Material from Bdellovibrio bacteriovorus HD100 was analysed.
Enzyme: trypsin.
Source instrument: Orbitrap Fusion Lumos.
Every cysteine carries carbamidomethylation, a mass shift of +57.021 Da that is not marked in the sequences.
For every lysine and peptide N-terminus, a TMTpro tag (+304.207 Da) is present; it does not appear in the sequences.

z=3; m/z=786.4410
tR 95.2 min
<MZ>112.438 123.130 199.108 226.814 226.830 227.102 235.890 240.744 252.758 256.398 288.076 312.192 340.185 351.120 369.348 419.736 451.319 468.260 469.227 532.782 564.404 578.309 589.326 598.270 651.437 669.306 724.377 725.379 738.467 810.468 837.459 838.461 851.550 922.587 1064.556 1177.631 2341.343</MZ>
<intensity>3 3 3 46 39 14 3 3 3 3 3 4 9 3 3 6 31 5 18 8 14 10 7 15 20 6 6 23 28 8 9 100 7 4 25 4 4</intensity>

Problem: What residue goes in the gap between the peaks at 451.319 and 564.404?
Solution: The gap equals 113.085 and corresponds to leucine or isoleucine (L/I), which has a residue mass of 113.084.

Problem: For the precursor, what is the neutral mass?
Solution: Applying (m/z − 1.00728) × 3 yields 2356.301 Da.

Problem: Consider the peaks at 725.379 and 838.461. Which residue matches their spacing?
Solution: A gap of 113.082 fits leucine or isoleucine (L/I), residue mass 113.084.

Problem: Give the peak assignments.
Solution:
451.319: y1 +K
564.404: y2 +L
651.437: y3 +S
738.467: y4 +S
851.550: y5 +I
922.587: y6 +A
578.309: b3 +SGE
725.379: b4 +F
838.461: b5 +L
1064.556: b7 +PE
1177.631: b8 +I
810.468: a5
199.108: int PE-CO
227.102: int PE
340.185: int LPE
469.227: int PEIE
598.270: int PEIEE
669.306: int PEIEEA

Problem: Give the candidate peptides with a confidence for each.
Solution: SGEFLPEIEEAISSLK
ID confidence: almost certain, 99%

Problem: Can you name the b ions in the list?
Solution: b3, b4, b5, b7 and b8.

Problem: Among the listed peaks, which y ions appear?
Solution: y1, y2, y3, y4, y5 and y6.

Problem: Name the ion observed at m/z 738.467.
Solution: At m/z 738.467 the ion is y4, which denotes the last 4 residues (SSLK), charge 1+.